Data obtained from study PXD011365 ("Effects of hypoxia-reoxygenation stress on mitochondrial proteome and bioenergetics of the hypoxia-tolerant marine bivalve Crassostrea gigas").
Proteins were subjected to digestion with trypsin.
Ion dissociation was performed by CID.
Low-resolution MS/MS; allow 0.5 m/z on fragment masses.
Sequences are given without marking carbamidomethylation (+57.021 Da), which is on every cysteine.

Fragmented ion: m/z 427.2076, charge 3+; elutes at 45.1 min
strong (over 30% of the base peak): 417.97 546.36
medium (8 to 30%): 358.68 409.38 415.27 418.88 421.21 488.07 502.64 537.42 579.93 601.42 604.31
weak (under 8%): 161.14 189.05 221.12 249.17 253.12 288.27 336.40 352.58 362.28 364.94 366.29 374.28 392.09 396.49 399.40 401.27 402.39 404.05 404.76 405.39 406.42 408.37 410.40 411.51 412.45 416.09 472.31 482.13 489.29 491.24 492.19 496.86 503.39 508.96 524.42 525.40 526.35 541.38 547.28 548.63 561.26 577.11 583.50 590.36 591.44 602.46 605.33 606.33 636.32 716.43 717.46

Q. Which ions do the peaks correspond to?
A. 288.27 is y2; 591.44 is y5; 502.64 is y8^2; 546.36 is y9^2; 189.05 is b2; 537.42 is y9-18^2; 358.68 is y9-18^3

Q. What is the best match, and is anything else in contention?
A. GMSYLHSSEIR 98%

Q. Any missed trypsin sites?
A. No, none.

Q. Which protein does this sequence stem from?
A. Guanylate cyclase (CGI_10024000, K1QPS4), residues 620 to 630; number of other genes with the same peptide: 1.

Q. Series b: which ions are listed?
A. b2.